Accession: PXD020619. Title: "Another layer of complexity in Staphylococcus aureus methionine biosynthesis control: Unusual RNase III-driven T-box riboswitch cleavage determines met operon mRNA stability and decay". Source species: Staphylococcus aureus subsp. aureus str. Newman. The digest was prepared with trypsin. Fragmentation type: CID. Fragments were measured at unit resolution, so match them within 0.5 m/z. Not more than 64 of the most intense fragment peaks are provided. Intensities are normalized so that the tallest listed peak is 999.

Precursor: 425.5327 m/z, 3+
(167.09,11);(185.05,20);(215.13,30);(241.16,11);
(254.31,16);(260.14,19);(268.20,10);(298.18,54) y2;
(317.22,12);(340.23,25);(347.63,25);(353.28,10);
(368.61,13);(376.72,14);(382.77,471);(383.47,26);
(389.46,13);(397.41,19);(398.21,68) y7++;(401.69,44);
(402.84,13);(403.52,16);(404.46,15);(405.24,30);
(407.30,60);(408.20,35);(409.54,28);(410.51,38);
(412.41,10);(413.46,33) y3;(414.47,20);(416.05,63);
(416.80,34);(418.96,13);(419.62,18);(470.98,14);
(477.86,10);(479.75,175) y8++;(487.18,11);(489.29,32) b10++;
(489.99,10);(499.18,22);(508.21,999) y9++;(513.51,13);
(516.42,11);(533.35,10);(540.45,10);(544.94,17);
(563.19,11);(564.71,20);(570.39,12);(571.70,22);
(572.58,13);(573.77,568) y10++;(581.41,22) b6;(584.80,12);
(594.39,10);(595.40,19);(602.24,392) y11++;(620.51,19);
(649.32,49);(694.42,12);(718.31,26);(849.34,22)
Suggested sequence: AGMGYTGSHDLR(+10)
Assignment confidence: high
Modified residues: a heavy SILAC label on R12
Formula: C46[13C]6H81N13[15N]4O18S
Theoretical neutral mass: 1273.5749 Da
Mass error: +1.1 ppm
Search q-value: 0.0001
Source protein: Inosine-5'-monophosphate dehydrogenase (guaB, P65169)
Protein positions: 442-453
Neutral mass: 1273.576 Da
Residues the ladder does not order: G7-H9, L11-R12